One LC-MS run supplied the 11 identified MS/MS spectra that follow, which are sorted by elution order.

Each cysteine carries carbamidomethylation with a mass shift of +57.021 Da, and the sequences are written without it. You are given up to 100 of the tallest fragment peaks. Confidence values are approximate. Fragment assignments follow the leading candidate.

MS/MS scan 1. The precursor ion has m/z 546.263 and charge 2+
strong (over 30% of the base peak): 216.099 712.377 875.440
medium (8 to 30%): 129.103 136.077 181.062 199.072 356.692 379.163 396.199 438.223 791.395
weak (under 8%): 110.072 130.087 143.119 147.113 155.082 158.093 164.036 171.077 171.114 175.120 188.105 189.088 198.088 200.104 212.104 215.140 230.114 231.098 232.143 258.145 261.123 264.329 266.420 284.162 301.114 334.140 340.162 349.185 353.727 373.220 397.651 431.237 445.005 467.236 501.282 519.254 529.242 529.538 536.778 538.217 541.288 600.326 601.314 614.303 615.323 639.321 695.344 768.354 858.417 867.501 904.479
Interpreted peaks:
175.120	y1
373.220	y3
501.282	y4
615.323	y5
712.377	y6
356.692	y6++
875.440	y7
438.223	y7++
216.099	b2
379.163	b3
158.093	y1-NH3
695.344	y6-NH3
858.417	y7-NH3
198.088	b2-H2O
199.072	b2-NH3
188.105	a2
212.104	int. PN
261.123	int. YP
340.162	int. PNQ
136.077	Y immonium
Likeliest peptide: SQYPNQPTR at M+1 (confidence 90%)
Calculated monoisotopic mass: 1089.5203 Da
Protein match: COUP transcription factor 2 (NR2F2, P24468)
Neutral mass: 1090.511 Da (M+1 peak)

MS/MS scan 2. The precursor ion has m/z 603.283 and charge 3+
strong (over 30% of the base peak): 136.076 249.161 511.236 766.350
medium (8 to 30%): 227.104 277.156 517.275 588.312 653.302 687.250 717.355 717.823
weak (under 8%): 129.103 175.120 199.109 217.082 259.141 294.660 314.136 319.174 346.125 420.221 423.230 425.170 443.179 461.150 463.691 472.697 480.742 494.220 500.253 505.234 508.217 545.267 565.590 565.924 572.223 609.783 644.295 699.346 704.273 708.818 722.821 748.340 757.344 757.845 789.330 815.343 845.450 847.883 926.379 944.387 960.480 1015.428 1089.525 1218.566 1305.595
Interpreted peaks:
175.120	y1
319.174	y3
420.221	y4
517.275	y5
259.141	y5++
588.312	y6
294.660	y6++
717.355	y7
845.450	y8
423.230	y8++
960.480	y9
480.742	y9++
1089.525	y10
545.267	y10++
1218.566	y11
609.783	y11++
1305.595	y12
653.302	y12++
717.823	y13++
766.350	y14++
511.236	y14+++
847.883	y15++
565.590	y15+++
277.156	b2
500.253	y5-NH3
699.346	y7-H2O
644.295	y12-H2O++
708.818	y13-H2O++
757.344	y14-H2O++
249.161	a2
199.109	int. PT
217.082	int. ES
227.104	int. PE
314.136	int. PES
346.125	int. ESE
443.179	int. PESE
461.150	int. SEED
572.223	int. PESEE
687.250	int. PESEED
136.076	Y immonium
565.924	y15+++ isotope
757.845	y14-H2O++ isotope
Likeliest peptide: LYPESEEDKEAPTGSR (confidence 99%)
Calculated monoisotopic mass: 1806.8272 Da
Protein match: Parathyroid hormone/parathyroid hormone-related peptide receptor (PTH1R, Q03431)
Neutral mass: 1806.827 Da

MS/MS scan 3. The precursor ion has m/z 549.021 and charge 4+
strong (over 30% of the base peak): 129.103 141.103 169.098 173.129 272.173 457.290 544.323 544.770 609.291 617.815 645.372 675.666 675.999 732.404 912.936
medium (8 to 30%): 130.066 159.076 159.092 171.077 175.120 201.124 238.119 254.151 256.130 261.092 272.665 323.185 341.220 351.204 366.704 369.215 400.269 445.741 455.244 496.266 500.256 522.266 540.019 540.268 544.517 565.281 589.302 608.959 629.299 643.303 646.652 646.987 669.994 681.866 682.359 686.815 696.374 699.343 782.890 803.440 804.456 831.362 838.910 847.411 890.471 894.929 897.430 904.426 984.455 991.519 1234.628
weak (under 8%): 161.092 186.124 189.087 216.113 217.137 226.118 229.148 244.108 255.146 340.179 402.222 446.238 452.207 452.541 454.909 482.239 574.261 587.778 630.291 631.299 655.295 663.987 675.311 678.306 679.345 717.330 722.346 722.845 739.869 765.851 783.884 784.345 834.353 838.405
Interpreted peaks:
175.120	y1
272.173	y2
400.269	y3
457.290	y4
229.148	y4++
544.323	y5
272.665	y5++
645.372	y6
323.185	y6++
732.404	y7
366.704	y7++
803.440	y8
402.222	y8++
890.471	y9
445.741	y9++
991.519	y10
496.266	y10++
589.302	y11++
1234.628	y12
617.815	y12++
681.866	y13++
454.909	y13+++
782.890	y15++
522.266	y15+++
847.411	y16++
565.281	y16+++
912.936	y17++
608.959	y17+++
646.652	y18+++
675.666	y19+++
699.343	y20+++
169.098	b2
256.130	b3
369.215	b4
500.256	b5
629.299	b6
831.362	b8
255.146	y2-NH3
838.405	y16-H2O++
838.910	y16-NH3++
904.426	y17-NH3++
238.119	b3-H2O
351.204	b4-H2O
482.239	b5-H2O
643.303	b12-H2O++
686.815	b13-H2O++
722.346	b14-H2O++
765.851	b15-H2O++
141.103	a2
341.220	a4
544.517	p-H2O++++
544.770	p-NH3++++
159.076	int. AS
161.092	int. TS-CO
171.077	int. TS-H2O
173.129	int. SI-CO
186.124	int. KG
189.087	int. TS
201.124	int. SI
216.113	int. GW-CO
244.108	int. GW
261.092	int. ME
159.092	W immonium
455.244	y13+++ isotope
609.291	y17+++ isotope
646.987	y18+++ isotope
675.999	y19+++ isotope
722.845	b14-H2O++ isotope
Likeliest peptide: PASIMESDKGWTSASTSGKPR (confidence 99%)
Calculated monoisotopic mass: 2192.0532 Da
Protein match: Parathyroid hormone/parathyroid hormone-related peptide receptor (PTH1R, Q03431)
Neutral mass: 2192.055 Da

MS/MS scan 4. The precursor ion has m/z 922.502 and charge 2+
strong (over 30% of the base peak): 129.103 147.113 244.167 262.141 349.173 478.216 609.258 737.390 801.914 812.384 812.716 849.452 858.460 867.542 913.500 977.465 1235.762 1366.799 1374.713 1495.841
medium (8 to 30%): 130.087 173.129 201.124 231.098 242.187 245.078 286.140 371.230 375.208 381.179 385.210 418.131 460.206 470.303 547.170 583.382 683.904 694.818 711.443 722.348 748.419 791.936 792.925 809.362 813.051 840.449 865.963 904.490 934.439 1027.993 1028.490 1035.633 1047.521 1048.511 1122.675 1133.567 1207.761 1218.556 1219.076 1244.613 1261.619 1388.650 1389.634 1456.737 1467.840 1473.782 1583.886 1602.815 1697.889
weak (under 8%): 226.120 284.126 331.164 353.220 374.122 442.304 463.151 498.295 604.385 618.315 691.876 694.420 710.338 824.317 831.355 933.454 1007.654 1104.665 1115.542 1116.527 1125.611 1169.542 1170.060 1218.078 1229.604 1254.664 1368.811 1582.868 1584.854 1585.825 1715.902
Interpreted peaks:
147.113	y1
262.141	y2
349.173	y3
478.216	y4
609.258	y5
722.348	y6
977.465	y9
1133.567	y10
1261.619	y11
1374.713	y12
1473.782	y13
737.390	y13++
1602.815	y14
801.914	y14++
865.963	y15++
242.187	b2
371.230	b3
470.303	b4
583.382	b5
711.443	b6
867.542	b7
1035.633	b9
1122.675	b10
1235.762	b11
1366.799	b12
683.904	b12++
1495.841	b13
748.419	b13++
1582.868	b14
791.936	b14++
1697.889	b15
849.452	b15++
129.103	y1-H2O
130.087	y1-NH3
331.164	y3-H2O
460.206	y4-H2O
1115.542	y10-H2O
1116.527	y10-NH3
1244.613	y11-NH3
1456.737	y13-NH3
353.220	b3-H2O
694.420	b6-NH3
1104.665	b10-H2O
840.449	b15-H2O++
442.304	a4
1207.761	a11
1467.840	a13
913.500	p-H2O++
173.129	int. SI-CO
201.124	int. SI
463.151	int. MESD
Likeliest peptide: LKEVLQRPASIMESDK (confidence 99%)
Calculated monoisotopic mass: 1842.9873 Da
Protein match: Parathyroid hormone/parathyroid hormone-related peptide receptor (PTH1R, Q03431)
Neutral mass: 1842.989 Da

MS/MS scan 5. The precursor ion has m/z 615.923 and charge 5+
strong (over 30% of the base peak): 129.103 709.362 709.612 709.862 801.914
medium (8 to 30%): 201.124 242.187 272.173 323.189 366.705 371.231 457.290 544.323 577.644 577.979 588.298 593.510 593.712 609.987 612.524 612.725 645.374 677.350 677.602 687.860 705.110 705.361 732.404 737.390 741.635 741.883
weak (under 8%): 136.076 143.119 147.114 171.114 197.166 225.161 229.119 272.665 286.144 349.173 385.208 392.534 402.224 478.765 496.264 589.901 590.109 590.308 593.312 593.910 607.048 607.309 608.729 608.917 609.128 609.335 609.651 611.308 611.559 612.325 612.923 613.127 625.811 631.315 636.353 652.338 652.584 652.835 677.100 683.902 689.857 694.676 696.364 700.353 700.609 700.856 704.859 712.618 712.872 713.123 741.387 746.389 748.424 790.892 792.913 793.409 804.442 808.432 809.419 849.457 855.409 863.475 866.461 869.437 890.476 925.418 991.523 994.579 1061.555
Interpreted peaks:
272.173	y2
457.290	y4
544.323	y5
272.665	y5++
645.374	y6
323.189	y6++
732.404	y7
366.705	y7++
402.224	y8++
890.476	y9
991.523	y10
496.264	y10++
625.811	y12++
689.857	y13++
790.892	y15++
855.409	y16++
869.437	y24+++
593.312	y27^5
242.187	b2
371.231	b3
683.902	b12++
748.424	b13++
849.457	b15++
609.335	b16+++
588.298	y11-H2O++
225.161	b2-NH3
612.325	p-H2O^5
612.524	p-NH3^5
593.510	y27^5 isotope
593.712	y27^5 2nd isotope
593.910	y27^5 3rd isotope
612.725	p-NH3^5 isotope
612.923	p-NH3^5 2nd isotope
613.127	p-NH3^5 3rd isotope
Likeliest peptide: LKEVLQRPASIMESDKGW(ox)TSASTSGKPR (confidence 95%)
Calculated monoisotopic mass: 3074.5819 Da
Protein match: Parathyroid hormone/parathyroid hormone-related peptide receptor (PTH1R, Q03431)
Neutral mass: 3074.579 Da

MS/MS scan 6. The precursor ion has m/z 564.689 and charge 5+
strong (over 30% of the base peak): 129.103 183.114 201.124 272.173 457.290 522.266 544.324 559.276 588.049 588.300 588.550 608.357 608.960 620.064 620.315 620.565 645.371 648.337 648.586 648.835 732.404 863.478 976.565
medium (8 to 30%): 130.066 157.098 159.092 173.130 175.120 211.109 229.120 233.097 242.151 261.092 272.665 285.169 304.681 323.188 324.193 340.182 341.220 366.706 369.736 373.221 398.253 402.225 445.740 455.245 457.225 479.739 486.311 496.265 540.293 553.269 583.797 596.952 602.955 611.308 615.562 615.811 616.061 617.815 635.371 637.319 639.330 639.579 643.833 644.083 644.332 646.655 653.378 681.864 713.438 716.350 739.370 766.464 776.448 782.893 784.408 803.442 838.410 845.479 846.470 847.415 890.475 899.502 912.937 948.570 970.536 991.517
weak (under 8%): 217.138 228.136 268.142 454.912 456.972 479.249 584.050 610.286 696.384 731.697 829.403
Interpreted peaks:
175.120	y1
272.173	y2
457.290	y4
544.324	y5
272.665	y5++
645.371	y6
323.188	y6++
732.404	y7
366.706	y7++
803.442	y8
402.225	y8++
890.475	y9
445.740	y9++
991.517	y10
496.265	y10++
617.815	y12++
681.864	y13++
454.912	y13+++
739.370	y14++
782.893	y15++
522.266	y15+++
847.415	y16++
912.937	y17++
608.960	y17+++
646.655	y18+++
731.697	y21+++
229.120	b2
838.410	y16-H2O++
211.109	b2-H2O
324.193	b3-H2O
608.357	b5-H2O
304.681	b5-H2O++
776.448	b7-H2O
863.478	b8-H2O
976.565	b9-H2O
201.124	a2
233.097	int. ME-CO
242.151	int. LQ
261.092	int. ME
285.169	int. QR
341.220	int. VLQ
398.253	int. LQR
159.092	W immonium
455.245	y13+++ isotope
Likeliest peptide: EVLQRPASIMESDKGWTSASTSGKPR at M+1 (confidence 90%)
Calculated monoisotopic mass: 2817.4079 Da
Protein match: Parathyroid hormone/parathyroid hormone-related peptide receptor (PTH1R, Q03431)
Neutral mass: 2818.409 Da (M+1 peak)

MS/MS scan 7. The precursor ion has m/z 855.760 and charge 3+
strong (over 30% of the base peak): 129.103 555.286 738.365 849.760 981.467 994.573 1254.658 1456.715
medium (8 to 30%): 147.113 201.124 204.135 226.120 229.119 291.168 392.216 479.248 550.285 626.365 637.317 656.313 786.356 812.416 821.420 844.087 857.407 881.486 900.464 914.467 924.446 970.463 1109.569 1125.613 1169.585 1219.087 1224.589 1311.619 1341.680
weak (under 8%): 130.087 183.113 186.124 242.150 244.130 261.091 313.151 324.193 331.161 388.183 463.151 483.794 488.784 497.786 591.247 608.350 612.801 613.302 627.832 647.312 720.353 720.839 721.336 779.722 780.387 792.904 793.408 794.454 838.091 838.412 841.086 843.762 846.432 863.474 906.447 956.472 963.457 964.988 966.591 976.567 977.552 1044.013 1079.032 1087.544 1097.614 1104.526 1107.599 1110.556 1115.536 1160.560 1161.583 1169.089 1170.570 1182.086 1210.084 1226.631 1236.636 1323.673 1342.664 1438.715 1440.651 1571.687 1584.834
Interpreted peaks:
147.113	y1
204.135	y2
291.168	y3
392.216	y4
479.248	y5
550.285	y6
637.317	y7
738.365	y8
924.446	y9
981.467	y10
1109.569	y11
555.286	y11++
1224.589	y12
612.801	y12++
1311.619	y13
656.313	y13++
720.839	y14++
786.356	y15++
970.463	y19++
1169.089	y22++
779.722	y22+++
229.119	b2
626.365	b5
794.454	b7
881.486	b8
994.573	b9
497.786	b9++
1125.613	b10
1254.658	b11
627.832	b11++
1341.680	b12
1456.715	b13
792.904	b14++
821.420	b15++
914.467	b16++
964.988	b17++
1044.013	b19++
1087.544	b20++
1210.084	b23++
129.103	y1-H2O
130.087	y1-NH3
186.124	y2-H2O
720.353	y8-H2O
721.336	y8-NH3
963.457	y10-H2O
647.312	y13-H2O++
1160.560	y22-NH3++
324.193	b3-H2O
608.350	b5-H2O
863.474	b8-H2O
976.567	b9-H2O
977.552	b9-NH3
488.784	b9-H2O++
1107.599	b10-H2O
1236.636	b11-H2O
1323.673	b12-H2O
1438.715	b13-H2O
812.416	b15-H2O++
956.472	b17-NH3++
1079.032	b20-NH3++
201.124	a2
1097.614	a10
849.760	p-H2O+++
242.150	int. LQ
244.130	int. DK
261.091	int. ME
313.151	int. SDK-H2O
331.161	int. SDK
388.183	int. SDKG
463.151	int. MESD
613.302	y12++ isotope
793.408	b14++ isotope
1169.585	y22++ isotope
Likeliest peptide: EVLQRPASIMESDKGWTSASTSGK (confidence 99%)
Calculated monoisotopic mass: 2564.2541 Da
Protein match: Parathyroid hormone/parathyroid hormone-related peptide receptor (PTH1R, Q03431)
Neutral mass: 2564.258 Da

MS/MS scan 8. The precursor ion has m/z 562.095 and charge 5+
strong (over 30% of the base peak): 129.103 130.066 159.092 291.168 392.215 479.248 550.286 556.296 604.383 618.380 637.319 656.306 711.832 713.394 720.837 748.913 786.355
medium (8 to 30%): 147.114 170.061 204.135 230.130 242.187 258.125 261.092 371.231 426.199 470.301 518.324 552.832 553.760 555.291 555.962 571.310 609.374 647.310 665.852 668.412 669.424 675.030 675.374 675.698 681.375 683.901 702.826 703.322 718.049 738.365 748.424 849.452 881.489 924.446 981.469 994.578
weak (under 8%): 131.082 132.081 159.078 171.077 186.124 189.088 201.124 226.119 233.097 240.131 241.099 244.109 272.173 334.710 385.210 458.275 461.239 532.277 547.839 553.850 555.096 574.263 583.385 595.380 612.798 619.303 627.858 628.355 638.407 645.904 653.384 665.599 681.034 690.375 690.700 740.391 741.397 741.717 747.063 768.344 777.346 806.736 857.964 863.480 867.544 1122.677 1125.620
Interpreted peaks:
147.114	y1
204.135	y2
291.168	y3
392.215	y4
479.248	y5
550.286	y6
637.319	y7
738.365	y8
924.446	y9
981.469	y10
555.291	y11++
612.798	y12++
720.837	y14++
786.355	y15++
647.310	y19+++
242.187	b2
371.231	b3
470.301	b4
583.385	b5
867.544	b7
518.324	b9++
1122.677	b10
618.380	b11++
683.901	b12++
748.424	b13++
849.452	b15++
690.375	b18+++
129.103	y1-H2O
186.124	y2-H2O
461.239	y5-H2O
532.277	y6-H2O
619.303	y7-H2O
711.832	y14-H2O++
777.346	y15-H2O++
552.832	b10-H2O++
609.374	b11-H2O++
131.082	int. AS-CO
159.078	int. AS
171.077	int. TS-H2O
189.088	int. TS
201.124	int. SI
233.097	int. ME-CO
244.109	int. GW
261.092	int. ME
159.092	W immonium
Likeliest peptide: LKEVLQRPASIMESDKGWTSASTSGK (confidence 99%)
Calculated monoisotopic mass: 2805.4331 Da
Protein match: Parathyroid hormone/parathyroid hormone-related peptide receptor (PTH1R, Q03431)
Neutral mass: 2805.439 Da

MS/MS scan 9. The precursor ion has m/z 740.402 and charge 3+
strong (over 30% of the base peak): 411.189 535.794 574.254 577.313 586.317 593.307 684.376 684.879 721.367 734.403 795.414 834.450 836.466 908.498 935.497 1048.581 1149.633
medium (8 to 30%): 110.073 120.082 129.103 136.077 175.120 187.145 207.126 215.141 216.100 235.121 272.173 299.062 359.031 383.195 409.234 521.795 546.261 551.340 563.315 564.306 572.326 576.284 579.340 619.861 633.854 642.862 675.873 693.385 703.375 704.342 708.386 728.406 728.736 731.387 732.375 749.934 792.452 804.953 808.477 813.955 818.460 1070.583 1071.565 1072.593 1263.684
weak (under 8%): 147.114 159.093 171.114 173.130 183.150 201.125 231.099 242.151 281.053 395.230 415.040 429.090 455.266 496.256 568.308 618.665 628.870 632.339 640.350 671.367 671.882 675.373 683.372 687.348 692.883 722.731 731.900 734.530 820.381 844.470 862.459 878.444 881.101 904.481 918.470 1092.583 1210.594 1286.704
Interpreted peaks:
175.120	y1
496.256	y4
593.307	y5
721.367	y6
834.450	y7
935.497	y8
1048.581	y9
1149.633	y10
1286.704	y11
395.230	b4
551.340	b5
836.466	b8
1070.583	b10
535.794	b10++
586.317	b11++
642.862	b12++
693.385	b13++
749.934	b14++
813.955	b15++
576.284	y5-NH3
704.342	y6-NH3
918.470	y8-NH3
683.372	y12-H2O++
904.481	y16-NH3++
818.460	b8-H2O
577.313	b11-H2O++
633.854	b12-H2O++
684.376	b13-H2O++
684.879	b13-NH3++
804.953	b15-H2O++
808.477	a8
734.403	p-H2O+++
171.114	int. AV
187.145	int. TI-CO
207.126	int. PH-CO
215.141	int. TI
235.121	int. PH
242.151	int. LQ
383.195	int. PSTP
110.073	H immonium
120.082	F immonium
Likeliest peptide: (pyro)-QLAVRPSTPHTITLQPSSFR (confidence 99%)
Calculated monoisotopic mass: 2218.1859 Da
Protein match: Sterol regulatory element-binding protein cleavage-activating protein (SCAP, Q12770)
Neutral mass: 2218.184 Da

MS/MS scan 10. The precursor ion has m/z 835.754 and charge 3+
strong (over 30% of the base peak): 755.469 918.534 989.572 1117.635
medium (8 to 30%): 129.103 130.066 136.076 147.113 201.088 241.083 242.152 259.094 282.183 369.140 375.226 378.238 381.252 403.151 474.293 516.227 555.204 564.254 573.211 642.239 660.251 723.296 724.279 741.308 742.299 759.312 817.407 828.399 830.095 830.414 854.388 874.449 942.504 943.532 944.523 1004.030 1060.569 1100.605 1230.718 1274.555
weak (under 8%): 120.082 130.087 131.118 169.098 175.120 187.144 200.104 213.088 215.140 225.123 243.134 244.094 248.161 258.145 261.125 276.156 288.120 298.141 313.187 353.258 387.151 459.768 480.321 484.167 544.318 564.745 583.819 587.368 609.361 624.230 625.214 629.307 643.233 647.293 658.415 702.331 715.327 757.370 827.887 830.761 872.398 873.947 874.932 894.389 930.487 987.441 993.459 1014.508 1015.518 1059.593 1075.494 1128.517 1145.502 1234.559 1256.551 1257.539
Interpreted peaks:
147.113	y1
276.156	y2
375.226	y3
474.293	y4
658.415	y6
755.469	y7
378.238	y7++
918.534	y8
459.768	y8++
989.572	y9
1117.635	y10
1230.718	y11
259.094	b2
573.211	b5
660.251	b6
759.312	b7
872.398	b8
987.441	b9
1145.502	b11
1274.555	b12
129.103	y1-H2O
130.087	y1-NH3
258.145	y2-H2O
130.066	y2-NH3++
1100.605	y10-NH3
241.083	b2-H2O
484.167	b4-H2O
555.204	b5-H2O
642.239	b6-H2O
741.308	b7-H2O
742.299	b7-NH3
854.388	b8-H2O
169.098	int. PA
200.104	int. QA
201.088	int. AE
215.140	int. EL-CO
225.123	int. EL-H2O
242.152	int. LQ
243.134	int. EL
244.094	int. EN
261.125	int. YP
282.183	int. PAL
288.120	int. SAE
313.187	int. LQA
381.252	int. PALV
403.151	int. DSAE
480.321	int. PALVV
609.361	int. PALVVE
136.076	Y immonium
Likeliest peptide: EEENASVIDSAELQAYPALVVEK at M+1 (confidence 90%)
Calculated monoisotopic mass: 2503.2330 Da
Protein match: DNA-dependent protein kinase catalytic subunit (PRKDC, P78527)
Neutral mass: 2504.240 Da (M+1 peak)

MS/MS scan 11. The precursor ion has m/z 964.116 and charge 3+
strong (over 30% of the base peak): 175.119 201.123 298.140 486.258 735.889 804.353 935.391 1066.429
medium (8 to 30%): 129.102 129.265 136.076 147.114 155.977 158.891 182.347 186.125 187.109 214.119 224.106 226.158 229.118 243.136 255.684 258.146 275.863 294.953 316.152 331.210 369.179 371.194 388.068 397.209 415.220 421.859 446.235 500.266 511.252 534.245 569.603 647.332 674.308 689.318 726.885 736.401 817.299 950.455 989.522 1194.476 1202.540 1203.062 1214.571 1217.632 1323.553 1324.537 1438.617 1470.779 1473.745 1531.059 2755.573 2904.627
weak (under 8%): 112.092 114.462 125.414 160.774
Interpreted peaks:
175.119	y1
331.210	y3
446.235	y4
689.318	y6
804.353	y7
935.391	y8
1066.429	y9
1194.476	y10
1323.553	y11
1202.540	y21++
229.118	b2
316.152	b3
415.220	b4
486.258	b5
298.140	b3-H2O
397.209	b4-H2O
201.123	a2
187.109	int. SV
243.136	int. LE
258.146	int. SVA
371.194	int. LEQ
511.252	int. PLNAD
Likeliest peptide: DISVAPLNADDQTLLEQMMDQDDGVR at M+1 (confidence 90%)
Calculated monoisotopic mass: 2888.3168 Da
Protein match: Solute carrier family 53 member 1 (XPR1, Q9UBH6)
Neutral mass: 2889.326 Da (M+1 peak)

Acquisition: Sample organism: Homo sapiens. Digest: trypsin. Fragment ions were generated by HCD.